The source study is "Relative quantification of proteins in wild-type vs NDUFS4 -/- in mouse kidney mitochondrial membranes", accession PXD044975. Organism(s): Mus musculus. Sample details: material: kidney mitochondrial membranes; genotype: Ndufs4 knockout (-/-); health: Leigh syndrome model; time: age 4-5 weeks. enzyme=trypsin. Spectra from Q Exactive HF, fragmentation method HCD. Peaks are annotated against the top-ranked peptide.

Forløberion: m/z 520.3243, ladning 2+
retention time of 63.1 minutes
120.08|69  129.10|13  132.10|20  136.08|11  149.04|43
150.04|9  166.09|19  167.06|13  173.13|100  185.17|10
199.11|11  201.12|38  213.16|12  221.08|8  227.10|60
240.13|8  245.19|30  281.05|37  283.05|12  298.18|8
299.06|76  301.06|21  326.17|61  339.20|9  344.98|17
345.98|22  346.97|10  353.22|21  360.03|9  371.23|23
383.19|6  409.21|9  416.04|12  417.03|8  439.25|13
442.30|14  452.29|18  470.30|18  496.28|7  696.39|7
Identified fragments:
y1: 132.10
y2: 245.19
b2: 201.12
b4: 371.23
b5: 470.30
b7: 696.39
b4-H2O: 353.22
b5-H2O: 452.29
a2: 173.13
a5: 442.30
int VPE: 326.17
int GVPE: 383.19
int PEVL: 439.25
Interpretation: TVLGVPEVLL (very strong, 99%)
Precursor error: +1.5 ppm; Share of listed intensity explained: 41%; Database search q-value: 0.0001; Species: Mus musculus; Specificity: one end was not made by the enzyme; Residues the ladder does not order: T1-V2, L3-G4, P6-E7